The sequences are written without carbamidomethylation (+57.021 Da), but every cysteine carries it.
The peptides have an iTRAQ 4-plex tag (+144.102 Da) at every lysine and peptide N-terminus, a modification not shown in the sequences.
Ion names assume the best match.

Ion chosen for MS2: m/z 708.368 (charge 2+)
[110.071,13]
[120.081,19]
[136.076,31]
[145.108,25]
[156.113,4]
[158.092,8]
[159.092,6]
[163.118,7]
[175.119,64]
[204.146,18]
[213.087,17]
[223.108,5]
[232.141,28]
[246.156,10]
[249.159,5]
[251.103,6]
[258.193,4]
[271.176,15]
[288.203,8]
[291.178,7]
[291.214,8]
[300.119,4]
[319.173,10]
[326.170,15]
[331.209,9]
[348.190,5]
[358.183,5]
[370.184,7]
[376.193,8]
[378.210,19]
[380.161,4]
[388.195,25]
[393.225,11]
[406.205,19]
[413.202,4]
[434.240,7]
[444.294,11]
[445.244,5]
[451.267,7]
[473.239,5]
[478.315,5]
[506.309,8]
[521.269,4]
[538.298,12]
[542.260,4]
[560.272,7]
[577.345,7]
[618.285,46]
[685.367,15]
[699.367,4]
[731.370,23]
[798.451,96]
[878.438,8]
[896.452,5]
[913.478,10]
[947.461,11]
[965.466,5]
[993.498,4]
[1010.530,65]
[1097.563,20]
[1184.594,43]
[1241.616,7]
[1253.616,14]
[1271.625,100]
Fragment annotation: 175.119 y1 +R, 288.203 y2 +I, 451.267 y3 +Y, 538.298 y4 +S, 685.367 y5 +F, 798.451 y6 +L, 913.478 y7 +D, 1010.530 y8 +P, 1097.563 y9 +S, 1184.594 y10 +S, 232.141 b1 +S, 319.173 b2 +S, 406.205 b3 +S, 618.285 b5 +PD, 731.370 b6 +L, 878.438 b7 +F, 965.466 b8 +S, 1241.616 b10 +YI, 158.092 y1-17, 271.176 y2-17, 434.240 y3-17, 521.269 y4-17, 896.452 y7-17, 993.498 y8-17, 388.195 b3-18, 947.461 b8-18, 204.146 a1, 291.178 a2, 378.210 a3, 699.367 prec-18(2+), 213.087 internal PD, 223.108 internal SY-28, 251.103 internal SY, 300.119 internal SPD, 326.170 internal PDL, 348.190 internal LFS, 413.202 internal SPDL, 473.239 internal PDLF, 560.272 internal PDLFS, 120.081 immonium F, 136.076 immonium Y, 145.108 whole tag
Candidate: SSSPDLFSYIR
Match confidence: firm
Also possible: nothing close
Formula: C61[13C]3H98N15[15N]O20
Matched intensity: 75%
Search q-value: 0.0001
Protein's organism: Mus musculus
Measured neutral mass: 1414.721 Da

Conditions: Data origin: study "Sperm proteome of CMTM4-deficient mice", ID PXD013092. The sample derives from Mus musculus. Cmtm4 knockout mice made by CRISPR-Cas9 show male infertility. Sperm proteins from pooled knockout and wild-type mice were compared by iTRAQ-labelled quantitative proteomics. Proteins were proteolysed with trypsin. The instrument was Q Exactive.